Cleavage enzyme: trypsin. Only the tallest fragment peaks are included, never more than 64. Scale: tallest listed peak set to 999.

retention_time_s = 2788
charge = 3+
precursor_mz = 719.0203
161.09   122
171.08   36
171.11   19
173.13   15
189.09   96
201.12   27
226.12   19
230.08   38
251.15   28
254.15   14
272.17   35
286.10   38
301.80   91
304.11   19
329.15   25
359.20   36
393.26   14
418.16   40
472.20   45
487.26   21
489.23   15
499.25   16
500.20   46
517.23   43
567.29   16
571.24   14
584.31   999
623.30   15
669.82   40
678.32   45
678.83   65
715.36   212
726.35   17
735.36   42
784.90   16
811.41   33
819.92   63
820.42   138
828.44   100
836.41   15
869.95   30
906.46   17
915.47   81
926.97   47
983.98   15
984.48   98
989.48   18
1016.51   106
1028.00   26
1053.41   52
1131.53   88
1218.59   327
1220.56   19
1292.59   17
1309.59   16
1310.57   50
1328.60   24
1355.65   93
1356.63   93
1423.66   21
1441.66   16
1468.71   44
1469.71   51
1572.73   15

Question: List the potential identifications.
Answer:
* TSDNVAVLHSDTSLMPQSPR (prob. 99%)

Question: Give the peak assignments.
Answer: 161.09 -> a2; 171.08 -> b2-H2O; 171.11 -> int(VA); 173.13 -> int(SL-CO); 189.09 -> b2; 201.12 -> int(SL); 226.12 -> int(PQ); 230.08 -> int(DN); 251.15 -> int(LH); 272.17 -> y2; 286.10 -> b3-H2O; 304.11 -> b3; 329.15 -> int(DNV); 359.20 -> y3; 418.16 -> b4; 487.26 -> y4; 489.23 -> a5; 500.20 -> b5-NH3; 517.23 -> b5; 567.29 -> y5-NH3; 571.24 -> b6-NH3; 584.31 -> y5; 669.82 -> y12-NH3 2+; 678.32 -> y12 2+; 715.36 -> y6; 726.35 -> y13-NH3 2+; 811.41 -> y7-NH3; 819.92 -> y15 2+; 828.44 -> y7; 915.47 -> y8; 983.98 -> y18 2+; 1016.51 -> y9; 1131.53 -> y10; 1218.59 -> y11; 1309.59 -> b13-H2O; 1310.57 -> b13-NH3; 1355.65 -> y12; 1423.66 -> b14-NH3; 1468.71 -> y13; 1469.71 -> y13 M+1

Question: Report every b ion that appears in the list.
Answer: b2, b3, b4 and b5.

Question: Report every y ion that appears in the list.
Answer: y2, y3, y4, y5, y6, y7, y8, y9, y10, y11, y12, y13, y15 and y18.